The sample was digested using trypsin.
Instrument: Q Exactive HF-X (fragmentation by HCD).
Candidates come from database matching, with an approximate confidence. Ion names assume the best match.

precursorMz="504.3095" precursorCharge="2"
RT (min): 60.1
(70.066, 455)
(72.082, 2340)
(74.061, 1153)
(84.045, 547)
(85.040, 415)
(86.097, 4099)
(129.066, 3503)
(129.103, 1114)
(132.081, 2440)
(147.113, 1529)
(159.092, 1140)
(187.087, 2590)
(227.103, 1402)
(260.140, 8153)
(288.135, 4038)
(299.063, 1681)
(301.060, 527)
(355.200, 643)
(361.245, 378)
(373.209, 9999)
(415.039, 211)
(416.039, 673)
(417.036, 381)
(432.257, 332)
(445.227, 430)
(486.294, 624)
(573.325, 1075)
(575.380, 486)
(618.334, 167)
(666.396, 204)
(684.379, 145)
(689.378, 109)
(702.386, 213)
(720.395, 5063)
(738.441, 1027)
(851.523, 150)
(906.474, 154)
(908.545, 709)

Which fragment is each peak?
[(147.113, "y1"), (361.245, "y3"), (575.380, "y5"), (738.441, "y6"), (851.523, "y7"), (908.545, "y8"), (129.103, "a2"), (72.082, "Imm-V"), (74.061, "Imm-T"), (86.097, "Imm-L/I")]

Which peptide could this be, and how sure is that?
VGIYTLTLK [confident]

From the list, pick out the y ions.
y1, y3, y5, y6, y7 and y8.

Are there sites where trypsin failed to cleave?
Zero missed sites.